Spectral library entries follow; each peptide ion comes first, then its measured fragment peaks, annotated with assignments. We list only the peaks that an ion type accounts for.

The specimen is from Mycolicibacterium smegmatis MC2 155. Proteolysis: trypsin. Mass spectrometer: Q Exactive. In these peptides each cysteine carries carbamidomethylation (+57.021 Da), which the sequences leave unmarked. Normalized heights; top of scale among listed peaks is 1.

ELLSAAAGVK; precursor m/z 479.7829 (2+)
(72.081,0.18) [imm. V] / (84.045,0.05) [imm. E-H2O] / (84.081,0.13) [imm. K-NH3] / (86.097,1.00) [imm. L/I] / (102.055,0.06) [a1]
(129.102,0.19) [y1-H2O] / (130.086,0.06) [y1-NH3] / (147.112,0.10) [y1] / (173.128,0.06) [internal LS-CO] / (183.113,0.06) [internal LS-H2O]
(201.123,0.05) [internal LS] / (215.139,0.25) [a2] / (225.123,0.07) [b2-H2O] / (243.134,0.08) [b2] / (374.238,0.07) [y4]
(516.311,0.06) [y6] / (603.344,0.17) [y7] / (716.423,0.12) [y8]
Certainty: confident, 99%

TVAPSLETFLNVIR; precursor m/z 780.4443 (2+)
(120.081,0.08) [imm. F] / (141.102,0.10) [internal AP-CO] / (157.097,0.18) [internal PS-CO] / (167.081,0.17) [internal PS-H2O] / (169.097,0.11) [internal AP]
(173.128,1.00) [a2] / (175.119,0.25) [y1] / (185.092,0.29) [internal PS] / (201.123,0.76) [b2] / (238.117,0.06) [internal APS-H2O]
(256.128,0.11) [internal APS] / (272.159,0.11) [b3] / (280.165,0.16) [internal PSL-H2O] / (288.202,0.08) [y2] / (298.176,0.11) [internal PSL]
(387.272,0.07) [y3] / (427.219,0.16) [internal PSLE] / (484.289,0.06) [y4-NH3] / (501.314,0.15) [y4] / (614.399,0.22) [y5]
(644.864,0.21) [y11²⁺] / (680.386,0.06) [y12²⁺] / (761.466,0.35) [y6] / (862.513,0.73) [y7] / (973.543,0.09) [y8-H2O]
(991.555,0.76) [y8] / (1104.639,0.36) [y9] / (1173.664,0.07) [y10-H2O] / (1174.637,0.05) [y10-NH3] / (1191.672,0.58) [y10]
(1271.695,0.05) [y11-NH3] / (1288.724,0.70) [y11] / (1359.761,0.24) [y12]
Certainty: confident, 99%